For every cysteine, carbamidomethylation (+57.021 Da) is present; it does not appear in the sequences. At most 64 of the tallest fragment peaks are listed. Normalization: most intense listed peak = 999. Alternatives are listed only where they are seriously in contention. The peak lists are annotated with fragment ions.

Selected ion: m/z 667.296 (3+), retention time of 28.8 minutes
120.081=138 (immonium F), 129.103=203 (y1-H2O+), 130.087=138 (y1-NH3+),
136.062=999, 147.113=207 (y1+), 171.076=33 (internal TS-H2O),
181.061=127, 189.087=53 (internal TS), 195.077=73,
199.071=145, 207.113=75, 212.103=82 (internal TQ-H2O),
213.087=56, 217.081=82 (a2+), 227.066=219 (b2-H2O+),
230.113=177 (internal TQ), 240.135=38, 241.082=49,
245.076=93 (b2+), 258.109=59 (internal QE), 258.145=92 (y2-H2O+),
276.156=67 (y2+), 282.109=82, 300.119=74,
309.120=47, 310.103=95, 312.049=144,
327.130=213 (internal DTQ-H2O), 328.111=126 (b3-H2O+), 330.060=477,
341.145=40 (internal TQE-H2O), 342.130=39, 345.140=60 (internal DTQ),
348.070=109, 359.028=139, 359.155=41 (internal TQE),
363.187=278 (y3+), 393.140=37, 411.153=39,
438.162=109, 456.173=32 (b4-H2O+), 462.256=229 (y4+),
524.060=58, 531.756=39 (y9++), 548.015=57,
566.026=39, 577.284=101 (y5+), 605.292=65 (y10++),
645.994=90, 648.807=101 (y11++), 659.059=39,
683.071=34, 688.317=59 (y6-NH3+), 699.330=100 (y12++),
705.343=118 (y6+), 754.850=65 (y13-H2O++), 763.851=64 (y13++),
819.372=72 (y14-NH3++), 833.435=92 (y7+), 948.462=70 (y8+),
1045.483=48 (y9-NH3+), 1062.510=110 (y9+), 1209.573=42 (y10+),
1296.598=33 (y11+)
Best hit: EDTQETSFNDKQDVSEK (prob. 99%)
Formula: C81H126N22O37 | Protein: Neutrophilic granule protein (Ngp, O08692)

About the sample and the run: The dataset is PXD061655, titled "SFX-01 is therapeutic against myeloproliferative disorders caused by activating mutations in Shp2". The sample was obtained from Mus musculus. The study tests whether the sulforaphane complex SFX-01 inhibits hyperactive Shp2 in a Ptpn11 D61G mouse model of Noonan syndrome. For phosphoproteomics, CD11b+ myeloid bone marrow cells from wild-type or Ptpn11 D61G heterozygous mice were treated with PBS or 10 µM SFX-01 for 2 h, and their phosphopeptides were profiled. The sample: material: CD11b+ myeloid bone marrow cells; genotype: Ptpn11 D61G heterozygous; time: 2 h; medium: serum-free medium; extract: TiO2-enriched phosphopeptides. Digestion protease: trypsin. The instrument in this experiment was Q Exactive.